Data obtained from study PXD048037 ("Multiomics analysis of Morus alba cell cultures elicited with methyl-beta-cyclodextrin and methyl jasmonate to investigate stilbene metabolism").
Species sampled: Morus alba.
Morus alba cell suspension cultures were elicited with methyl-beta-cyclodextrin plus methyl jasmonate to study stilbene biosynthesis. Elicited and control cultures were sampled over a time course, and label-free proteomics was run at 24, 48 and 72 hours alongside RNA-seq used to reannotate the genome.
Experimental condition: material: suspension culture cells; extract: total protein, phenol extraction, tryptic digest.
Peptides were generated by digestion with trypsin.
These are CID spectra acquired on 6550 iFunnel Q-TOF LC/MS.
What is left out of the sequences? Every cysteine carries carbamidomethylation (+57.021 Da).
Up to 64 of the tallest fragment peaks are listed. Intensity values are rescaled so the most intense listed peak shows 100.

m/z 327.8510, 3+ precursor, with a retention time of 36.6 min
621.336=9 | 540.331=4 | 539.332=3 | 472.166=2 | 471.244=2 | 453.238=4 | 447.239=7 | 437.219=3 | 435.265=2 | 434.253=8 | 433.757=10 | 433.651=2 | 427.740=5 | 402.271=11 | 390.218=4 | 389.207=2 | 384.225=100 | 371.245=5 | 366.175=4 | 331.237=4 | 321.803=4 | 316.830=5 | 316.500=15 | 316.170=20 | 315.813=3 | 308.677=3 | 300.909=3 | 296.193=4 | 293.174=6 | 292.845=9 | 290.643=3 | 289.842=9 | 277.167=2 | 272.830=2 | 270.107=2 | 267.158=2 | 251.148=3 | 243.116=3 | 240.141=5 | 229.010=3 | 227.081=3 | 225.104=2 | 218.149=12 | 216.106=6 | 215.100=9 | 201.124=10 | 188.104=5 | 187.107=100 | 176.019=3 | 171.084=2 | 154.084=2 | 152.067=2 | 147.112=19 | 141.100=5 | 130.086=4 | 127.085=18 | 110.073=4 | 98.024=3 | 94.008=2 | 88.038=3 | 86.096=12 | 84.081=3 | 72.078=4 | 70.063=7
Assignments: y1 at 147.112, y2 at 218.149, y3 at 331.237, y4 at 402.271, y5 at 539.332, y7 2+ at 384.225, y8 2+ at 433.757, b2 at 215.100, b5 2+ at 290.643, y1-NH3 at 130.086, y2-NH3 at 201.124, a1 at 88.038, a2 at 187.107, internal LH at 251.148, internal DLH at 366.175, imm V at 72.078, imm K-NH3 at 84.081, imm L/I at 86.096, imm H at 110.073
Rank 1: DVDLHALAK
Confidence in the match: confident
PTMs: none; Share of listed intensity explained: 59%; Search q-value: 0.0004; Protein: Cell division cycle protein 48-like protein (L484_024355, W9RWY6); Measured neutral mass: 980.531 Da; Residues the ladder does not order: D3-L4